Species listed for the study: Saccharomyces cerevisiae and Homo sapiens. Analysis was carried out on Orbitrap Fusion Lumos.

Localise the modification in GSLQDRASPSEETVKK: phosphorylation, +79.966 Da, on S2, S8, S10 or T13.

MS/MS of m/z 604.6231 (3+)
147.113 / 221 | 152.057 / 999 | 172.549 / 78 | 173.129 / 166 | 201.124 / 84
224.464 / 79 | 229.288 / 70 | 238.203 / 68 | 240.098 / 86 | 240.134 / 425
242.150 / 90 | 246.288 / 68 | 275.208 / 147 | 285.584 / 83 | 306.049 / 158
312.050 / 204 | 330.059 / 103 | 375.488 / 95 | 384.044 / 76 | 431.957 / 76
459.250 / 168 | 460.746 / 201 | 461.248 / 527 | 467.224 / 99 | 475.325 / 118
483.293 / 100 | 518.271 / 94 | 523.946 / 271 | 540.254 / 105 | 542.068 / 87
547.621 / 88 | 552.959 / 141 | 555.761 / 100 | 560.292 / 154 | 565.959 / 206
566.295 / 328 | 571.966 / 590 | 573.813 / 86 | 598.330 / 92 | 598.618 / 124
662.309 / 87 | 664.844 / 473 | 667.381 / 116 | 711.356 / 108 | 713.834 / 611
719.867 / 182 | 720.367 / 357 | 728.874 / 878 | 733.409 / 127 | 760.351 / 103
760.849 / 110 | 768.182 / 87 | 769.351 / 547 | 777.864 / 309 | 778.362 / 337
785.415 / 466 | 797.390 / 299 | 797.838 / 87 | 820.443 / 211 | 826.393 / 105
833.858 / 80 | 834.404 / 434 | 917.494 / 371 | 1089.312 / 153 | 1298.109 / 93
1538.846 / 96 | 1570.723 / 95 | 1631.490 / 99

Result: site S8, GSLQDRAS[Phospho]PSEETVKK. Supporting ion data: y8^2 at 459.250, y7 at 820.443 and y8 at 917.494. Fit: S8, not S10. It is S8, and not T13, that fits y8^2 at 459.250, y7 at 820.443 and y8 at 917.494. S8, not S2, is consistent with y12^2 at 713.834, y13^2 at 777.864 and y14^2 at 834.404.

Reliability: 99%
Ions assigned: {"147.113": "y1", "173.129": "int. SL-CO", "201.124": "int. SL", "240.134": "b3-H2O", "242.150": "int. LQ", "275.208": "y2", "459.250": "y8^2", "475.325": "y4", "555.761": "b11-H3PO4^2", "571.966": "p-H3PO4^3", "598.618": "p-H2O^3", "664.844": "y12-H3PO4^2", "713.834": "y12^2", "728.874": "y13-H3PO4^2", "733.409": "y6", "777.864": "y13^2", "778.362": "y13^2+i", "785.415": "y14-H3PO4^2", "797.390": "b8-H3PO4", "820.443": "y7", "834.404": "y14^2", "917.494": "y8"}